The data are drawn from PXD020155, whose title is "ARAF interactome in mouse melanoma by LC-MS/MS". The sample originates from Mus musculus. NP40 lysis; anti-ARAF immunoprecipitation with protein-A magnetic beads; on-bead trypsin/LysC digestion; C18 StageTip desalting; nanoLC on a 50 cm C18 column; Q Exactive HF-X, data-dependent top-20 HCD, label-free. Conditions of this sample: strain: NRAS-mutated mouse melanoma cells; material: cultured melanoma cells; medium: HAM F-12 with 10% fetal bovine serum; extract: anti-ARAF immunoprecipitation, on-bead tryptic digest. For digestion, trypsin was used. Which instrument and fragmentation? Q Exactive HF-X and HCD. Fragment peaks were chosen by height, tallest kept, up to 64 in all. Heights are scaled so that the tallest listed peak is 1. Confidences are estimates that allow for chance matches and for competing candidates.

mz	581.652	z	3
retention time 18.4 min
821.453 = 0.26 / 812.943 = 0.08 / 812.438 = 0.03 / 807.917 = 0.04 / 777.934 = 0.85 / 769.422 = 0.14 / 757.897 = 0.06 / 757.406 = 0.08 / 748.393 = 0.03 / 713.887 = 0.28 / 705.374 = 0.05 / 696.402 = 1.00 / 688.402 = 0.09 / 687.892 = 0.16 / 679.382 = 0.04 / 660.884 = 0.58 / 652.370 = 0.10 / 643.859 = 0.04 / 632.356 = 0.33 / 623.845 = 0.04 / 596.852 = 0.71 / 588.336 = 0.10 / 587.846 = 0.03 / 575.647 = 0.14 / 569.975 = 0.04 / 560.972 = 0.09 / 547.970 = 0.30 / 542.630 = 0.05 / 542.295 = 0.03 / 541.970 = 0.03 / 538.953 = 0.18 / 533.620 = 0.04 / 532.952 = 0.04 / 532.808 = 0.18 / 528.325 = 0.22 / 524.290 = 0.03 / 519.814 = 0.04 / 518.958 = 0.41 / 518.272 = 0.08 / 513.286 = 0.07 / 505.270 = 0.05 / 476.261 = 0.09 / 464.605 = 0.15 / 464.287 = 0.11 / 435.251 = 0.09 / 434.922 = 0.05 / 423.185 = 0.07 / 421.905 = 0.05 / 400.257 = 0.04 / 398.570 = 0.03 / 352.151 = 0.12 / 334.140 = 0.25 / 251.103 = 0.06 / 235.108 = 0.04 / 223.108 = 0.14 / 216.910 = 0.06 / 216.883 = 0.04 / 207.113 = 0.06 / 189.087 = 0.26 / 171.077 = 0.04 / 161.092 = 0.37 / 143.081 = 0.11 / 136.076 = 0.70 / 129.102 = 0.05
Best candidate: TSYAQHQQVRQIRK (firm)
Monoisotopic mass: 1741.9336 Da
Intensity explained: 73%
Backbone bonds with an ion: 6 of 13
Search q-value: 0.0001
Fragment assignments:
mz,ion
129.102,y1-H2O
136.076,immonium Y
161.092,a2
171.077,b2-H2O
189.087,b2
207.113,int. YA-CO
223.108,int. SY-CO
235.108,int. YA
251.103,int. SY
334.140,b3-H2O
352.151,b3
423.185,b4
464.605,y11^3+
518.958,y12^3+
519.814,y8-NH3^2+
528.325,y8^2+
547.970,y13^3+
575.647,precursor-H2O^3+
588.336,y9-NH3^2+
596.852,y9^2+
652.370,y10-NH3^2+
660.884,y10^2+
687.892,y11-NH3^2+
696.402,y11^2+
769.422,y12-NH3^2+
777.934,y12^2+
812.438,y13-H2O^2+
812.943,y13-NH3^2+
821.453,y13^2+